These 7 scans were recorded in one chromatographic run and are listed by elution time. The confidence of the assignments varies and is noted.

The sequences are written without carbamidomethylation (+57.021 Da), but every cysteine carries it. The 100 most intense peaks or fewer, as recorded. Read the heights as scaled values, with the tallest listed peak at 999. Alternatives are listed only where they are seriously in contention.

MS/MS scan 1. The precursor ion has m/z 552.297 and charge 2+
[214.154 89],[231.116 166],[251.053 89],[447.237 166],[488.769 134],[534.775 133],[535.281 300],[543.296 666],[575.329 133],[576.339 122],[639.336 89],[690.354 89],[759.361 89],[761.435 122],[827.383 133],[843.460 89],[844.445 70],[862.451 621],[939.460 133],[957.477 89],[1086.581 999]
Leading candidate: QITADKHYK, 0.95
Mods: none
Bonds covered: 5 of 8
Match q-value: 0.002
Order not shown by the fragments: Q1-I2, T3-A4, H7-Y8
Labelled peaks:
447.237,y3
575.329,y4
690.354,y5
862.451,y7
957.477,b8
844.445,y7-H2O
639.336,b6-H2O
939.460,b8-H2O
214.154,a2
543.296,p-H2O++

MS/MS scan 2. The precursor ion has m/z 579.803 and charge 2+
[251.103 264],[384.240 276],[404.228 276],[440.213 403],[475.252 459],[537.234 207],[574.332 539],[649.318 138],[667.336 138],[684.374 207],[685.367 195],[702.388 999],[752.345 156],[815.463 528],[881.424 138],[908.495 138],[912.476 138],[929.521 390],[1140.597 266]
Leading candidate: GATNIQVADAAK, 0.85; alternatively none of these, 0.15
Mods: none
Bonds covered: 5 of 11
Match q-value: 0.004
Order not shown by the fragments: G1-T3, A8-K12
Labelled peaks:
475.252,y5
574.332,y6
702.388,y7
815.463,y8
929.521,y9
684.374,b7
685.367,y7-NH3
912.476,y9-NH3
440.213,b5-NH3
667.336,b7-NH3

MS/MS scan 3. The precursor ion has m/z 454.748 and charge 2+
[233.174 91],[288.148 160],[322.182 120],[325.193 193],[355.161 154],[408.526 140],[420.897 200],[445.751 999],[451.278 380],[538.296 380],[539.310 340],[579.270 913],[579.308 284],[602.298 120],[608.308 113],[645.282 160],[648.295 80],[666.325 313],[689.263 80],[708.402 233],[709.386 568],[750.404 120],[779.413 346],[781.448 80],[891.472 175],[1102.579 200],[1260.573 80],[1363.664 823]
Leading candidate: unassigned

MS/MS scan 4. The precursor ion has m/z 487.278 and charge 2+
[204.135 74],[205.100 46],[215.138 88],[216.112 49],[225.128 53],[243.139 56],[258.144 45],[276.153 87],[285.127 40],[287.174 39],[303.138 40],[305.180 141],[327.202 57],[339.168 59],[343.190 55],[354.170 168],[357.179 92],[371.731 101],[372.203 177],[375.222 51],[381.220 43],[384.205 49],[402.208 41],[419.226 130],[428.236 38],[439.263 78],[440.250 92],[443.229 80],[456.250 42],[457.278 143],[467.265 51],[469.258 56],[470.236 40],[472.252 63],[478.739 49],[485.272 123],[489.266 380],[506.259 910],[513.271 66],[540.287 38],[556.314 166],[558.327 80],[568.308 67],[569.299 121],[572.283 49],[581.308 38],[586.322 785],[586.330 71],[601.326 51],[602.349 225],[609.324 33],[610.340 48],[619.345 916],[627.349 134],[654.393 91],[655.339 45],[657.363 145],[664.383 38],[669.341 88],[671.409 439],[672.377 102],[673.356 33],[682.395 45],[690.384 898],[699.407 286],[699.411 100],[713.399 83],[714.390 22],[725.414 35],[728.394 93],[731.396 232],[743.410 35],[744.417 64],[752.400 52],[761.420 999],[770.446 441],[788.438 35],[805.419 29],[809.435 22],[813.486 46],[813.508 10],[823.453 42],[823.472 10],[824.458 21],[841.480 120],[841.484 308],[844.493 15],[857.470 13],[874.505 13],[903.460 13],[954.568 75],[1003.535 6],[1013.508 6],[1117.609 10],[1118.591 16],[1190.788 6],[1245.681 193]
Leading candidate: EKRAAAAEK, 0.50; alternatively none of these, 0.50
Labelled peaks:
276.153,y2
489.266,y5
844.493,y8
258.144,b2
485.272,b4
243.139,b4++
556.314,b5
627.349,b6
467.265,b4-H2O
305.180,b6-H2O++
809.435,b8-H2O

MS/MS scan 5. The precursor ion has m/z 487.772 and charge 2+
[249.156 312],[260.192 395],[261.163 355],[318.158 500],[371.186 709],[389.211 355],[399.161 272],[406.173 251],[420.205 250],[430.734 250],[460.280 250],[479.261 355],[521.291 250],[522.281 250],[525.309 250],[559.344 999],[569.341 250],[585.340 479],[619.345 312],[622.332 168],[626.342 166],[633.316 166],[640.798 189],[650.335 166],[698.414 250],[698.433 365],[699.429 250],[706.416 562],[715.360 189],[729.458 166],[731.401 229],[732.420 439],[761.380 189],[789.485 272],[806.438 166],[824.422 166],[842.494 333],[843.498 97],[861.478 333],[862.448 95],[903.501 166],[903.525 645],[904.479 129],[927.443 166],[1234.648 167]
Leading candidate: no reliable match

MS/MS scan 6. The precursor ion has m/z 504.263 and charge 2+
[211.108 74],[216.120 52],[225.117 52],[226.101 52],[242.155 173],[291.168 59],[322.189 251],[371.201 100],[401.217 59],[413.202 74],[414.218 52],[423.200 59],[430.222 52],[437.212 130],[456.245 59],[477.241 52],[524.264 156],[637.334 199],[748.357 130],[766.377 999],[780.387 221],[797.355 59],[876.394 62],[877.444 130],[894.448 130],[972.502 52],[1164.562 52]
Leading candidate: LQEISFDR, 0.85; alternatively none of these, 0.15
Mods: none
Bonds covered: 4 of 7
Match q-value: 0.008
Order not shown by the fragments: I4-S5, F6-R8
Labelled peaks:
437.212,y3
637.334,y5
766.377,y6
894.448,y7
748.357,y6-H2O

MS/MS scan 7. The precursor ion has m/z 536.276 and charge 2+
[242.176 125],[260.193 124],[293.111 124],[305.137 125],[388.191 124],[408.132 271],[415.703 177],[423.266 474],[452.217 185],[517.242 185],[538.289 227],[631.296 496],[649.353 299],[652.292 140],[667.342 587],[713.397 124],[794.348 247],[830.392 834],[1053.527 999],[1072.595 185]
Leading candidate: QLYEDYLK, 0.95
Mods: none
Bonds covered: 5 of 7
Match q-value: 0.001
Order not shown by the fragments: Q1-L2, L7-K8
Labelled peaks:
260.193,y2
423.266,y3
538.289,y4
667.342,y5
830.392,y6
415.703,y6++
388.191,b3-NH3
794.348,b6-H2O

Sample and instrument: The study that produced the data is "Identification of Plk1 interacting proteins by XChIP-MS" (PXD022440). Sample organism: Xenopus laevis. Formaldehyde cross-linked nuclei, sonication, immunoprecipitation with anti-Plk1 or pre-immune serum on protein A Sepharose, short SDS-PAGE, in-gel trypsin digestion; nanoRSLC C18 75 cm, 180 min gradient, TripleTOF 4600, DDA top 20 CID. Conditions of this sample: material: chromatin immunoprecipitate from sperm nuclei replicated in egg extract; extract: formaldehyde cross-linked chromatin immunoprecipitation, in-gel tryptic digest. Digest: trypsin. The mass spectrometer used for acquisition was TripleTOF 4600.